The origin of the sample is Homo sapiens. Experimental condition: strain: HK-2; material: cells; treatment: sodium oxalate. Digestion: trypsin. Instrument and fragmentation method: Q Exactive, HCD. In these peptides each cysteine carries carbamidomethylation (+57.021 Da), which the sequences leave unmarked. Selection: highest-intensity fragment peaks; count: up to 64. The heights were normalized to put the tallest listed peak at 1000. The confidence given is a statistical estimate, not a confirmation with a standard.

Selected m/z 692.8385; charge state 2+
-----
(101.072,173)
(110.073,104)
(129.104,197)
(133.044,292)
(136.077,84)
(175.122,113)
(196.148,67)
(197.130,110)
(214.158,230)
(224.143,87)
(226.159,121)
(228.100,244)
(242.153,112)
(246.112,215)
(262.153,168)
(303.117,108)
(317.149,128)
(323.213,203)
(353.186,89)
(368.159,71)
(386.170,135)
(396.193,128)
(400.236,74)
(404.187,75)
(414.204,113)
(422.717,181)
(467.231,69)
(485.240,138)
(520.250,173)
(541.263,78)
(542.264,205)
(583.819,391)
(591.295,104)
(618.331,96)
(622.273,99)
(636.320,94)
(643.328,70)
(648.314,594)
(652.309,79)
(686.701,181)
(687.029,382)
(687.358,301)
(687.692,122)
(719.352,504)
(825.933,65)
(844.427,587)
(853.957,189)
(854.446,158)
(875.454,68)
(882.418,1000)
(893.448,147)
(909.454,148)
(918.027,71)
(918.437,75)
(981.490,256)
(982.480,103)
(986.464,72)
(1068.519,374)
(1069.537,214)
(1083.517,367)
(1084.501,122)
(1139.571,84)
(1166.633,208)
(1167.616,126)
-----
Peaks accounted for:
| m/z | ion |
|---|---|
| 175.122 | y1 |
| 262.153 | y2 |
| 520.250 | y6 |
| 591.295 | y7 |
| 648.314 | y8 |
| 719.352 | y9 |
| 882.418 | y10 |
| 981.490 | y11 |
| 1068.519 | y12 |
| 246.112 | b3 |
| 317.149 | b4 |
| 404.187 | b5 |
| 228.100 | b3-H2O |
| 386.170 | b5-H2O |
| 485.240 | b6-H2O |
| 136.077 | Imm-Y |
Likeliest peptide: SSAASVYAGAGGSGSR, 99%
Modifications: none
Formula: C55H89N19O23
Mass error: +17.7 ppm
Backbone bonds with an ion: 10 of 15
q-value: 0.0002
Protein match: Keratin, type I cytoskeletal 18 (KRT18, P05783)
Protein positions: 30-45
Species: Homo sapiens
Stretches of unproven order: S1-A3, G11-G14